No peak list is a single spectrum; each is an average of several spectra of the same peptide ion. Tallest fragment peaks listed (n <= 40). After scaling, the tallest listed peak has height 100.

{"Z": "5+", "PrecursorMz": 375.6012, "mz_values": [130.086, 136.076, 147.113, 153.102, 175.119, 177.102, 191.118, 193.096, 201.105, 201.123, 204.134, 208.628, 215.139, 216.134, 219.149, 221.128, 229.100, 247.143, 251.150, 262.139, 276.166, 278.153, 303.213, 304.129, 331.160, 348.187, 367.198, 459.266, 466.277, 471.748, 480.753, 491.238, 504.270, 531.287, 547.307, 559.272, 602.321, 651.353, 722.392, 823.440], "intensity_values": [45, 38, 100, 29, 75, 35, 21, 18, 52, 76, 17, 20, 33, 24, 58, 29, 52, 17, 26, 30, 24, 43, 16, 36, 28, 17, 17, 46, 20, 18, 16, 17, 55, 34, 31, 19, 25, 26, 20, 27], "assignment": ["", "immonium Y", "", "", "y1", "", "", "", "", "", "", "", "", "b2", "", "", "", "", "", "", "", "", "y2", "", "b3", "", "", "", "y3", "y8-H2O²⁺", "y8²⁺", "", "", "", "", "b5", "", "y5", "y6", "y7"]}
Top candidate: SKDIDIELHTAGQYKR [0.99]
Modified residues: none
Cleavages seen: 10 of 15
Protein: Probable protease SohB (sohB, P0AG14)
Residues: 216-231
Protein's organism: Escherichia coli

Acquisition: Origin (species): Escherichia coli. Ions fragmented via HCD.